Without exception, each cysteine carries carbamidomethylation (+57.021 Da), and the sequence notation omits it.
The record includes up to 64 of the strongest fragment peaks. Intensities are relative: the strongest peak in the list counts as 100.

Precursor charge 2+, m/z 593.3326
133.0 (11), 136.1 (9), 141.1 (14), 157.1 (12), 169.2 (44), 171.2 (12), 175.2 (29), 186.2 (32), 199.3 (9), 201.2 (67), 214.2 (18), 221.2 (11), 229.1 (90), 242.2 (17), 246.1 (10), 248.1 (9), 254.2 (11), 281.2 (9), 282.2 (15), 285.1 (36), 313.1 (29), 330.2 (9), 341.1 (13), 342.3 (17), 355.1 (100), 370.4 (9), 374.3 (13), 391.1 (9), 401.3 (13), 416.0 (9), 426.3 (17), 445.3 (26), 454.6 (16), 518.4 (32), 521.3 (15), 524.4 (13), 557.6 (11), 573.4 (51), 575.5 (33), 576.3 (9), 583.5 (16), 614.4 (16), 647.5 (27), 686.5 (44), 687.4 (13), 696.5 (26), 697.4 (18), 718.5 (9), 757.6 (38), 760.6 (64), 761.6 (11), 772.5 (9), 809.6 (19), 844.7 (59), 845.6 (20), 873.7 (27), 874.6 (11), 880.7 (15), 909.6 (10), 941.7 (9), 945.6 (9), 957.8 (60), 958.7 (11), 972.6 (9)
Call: VELSALQAQAR, 99%
Monoisotopic mass: 1184.6513 Da; Precursor mass error: -0.6 ppm; From protein: Adenylosuccinate lyase (purB, Q9RSE6); Taxon: Deinococcus radiodurans; Order taken from the database: V1-E2
Assignments: 175.2 -> y1, 201.2 -> a2, 229.1 -> b2, 246.1 -> y2, 342.3 -> b3, 374.3 -> y3, 401.3 -> a4, 445.3 -> y4, 573.4 -> y5, 686.5 -> y6, 687.4 -> y6 M+1, 757.6 -> y7, 844.7 -> y8, 845.6 -> y8 M+1, 957.8 -> y9, 958.7 -> y9 M+1

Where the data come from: enzyme=trypsin. Fragmentation was done with HCD. Fragment m/z values are accurate only to about 0.5.